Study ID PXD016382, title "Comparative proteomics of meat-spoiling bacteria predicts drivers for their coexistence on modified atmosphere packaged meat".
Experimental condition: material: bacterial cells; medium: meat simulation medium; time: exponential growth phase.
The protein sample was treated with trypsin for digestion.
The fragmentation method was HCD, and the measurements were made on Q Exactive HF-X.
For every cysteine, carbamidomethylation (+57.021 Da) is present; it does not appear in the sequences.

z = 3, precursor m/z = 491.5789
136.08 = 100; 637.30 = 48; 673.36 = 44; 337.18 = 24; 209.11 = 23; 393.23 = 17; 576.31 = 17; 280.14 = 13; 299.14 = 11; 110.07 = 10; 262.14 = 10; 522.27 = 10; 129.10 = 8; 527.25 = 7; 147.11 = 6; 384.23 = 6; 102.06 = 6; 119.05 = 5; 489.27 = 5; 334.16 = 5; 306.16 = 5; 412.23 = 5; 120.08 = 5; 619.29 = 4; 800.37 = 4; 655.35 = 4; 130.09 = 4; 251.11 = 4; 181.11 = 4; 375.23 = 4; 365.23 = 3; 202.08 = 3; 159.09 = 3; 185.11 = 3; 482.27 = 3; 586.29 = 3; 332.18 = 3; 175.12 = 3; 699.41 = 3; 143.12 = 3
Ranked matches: {"HAAIEDYPSNIDK": "confident, 99%"}
PTMs: none
Calculated mass: 1471.6943 Da
Mass error: +13.9 ppm
Matched intensity: 88%
Backbone bonds with an ion: 11 of 12
Species: Brochothrix thermosphacta
Stretches of unproven order: H1-A2
What each peak is:
136.08 = 100 "imm(Y)"; 637.30 = 48 "b6"; 673.36 = 44 "y6"; 337.18 = 24 "y6^2"; 209.11 = 23 "b2"; 393.23 = 17 "b4"; 576.31 = 17 "y5"; 280.14 = 13 "b3"; 299.14 = 11 "internal PSN"; 110.07 = 10 "imm(H)"; 262.14 = 10 "y2"; 522.27 = 10 "b5"; 129.10 = 8 "y1-18"; 527.25 = 7 "internal PSNID"; 147.11 = 6 "y1"; 384.23 = 6 "?"; 102.06 = 6 "imm(E)"; 119.05 = 5 "?"; 489.27 = 5 "y4"; 334.16 = 5 "?"; 306.16 = 5 "?"; 412.23 = 5 "internal PSNI"; 120.08 = 5 "?"; 619.29 = 4 "b6-18"; 800.37 = 4 "b7"; 655.35 = 4 "y6-18"; 130.09 = 4 "y1-17"; 251.11 = 4 "?"; 181.11 = 4 "a2"; 375.23 = 4 "y3"; 365.23 = 3 "a4"; 202.08 = 3 "internal SN"; 159.09 = 3 "?"; 185.11 = 3 "?"; 482.27 = 3 "?"; 586.29 = 3 "?"; 332.18 = 3 "?"; 175.12 = 3 "?"; 699.41 = 3 "?"; 143.12 = 3 "?"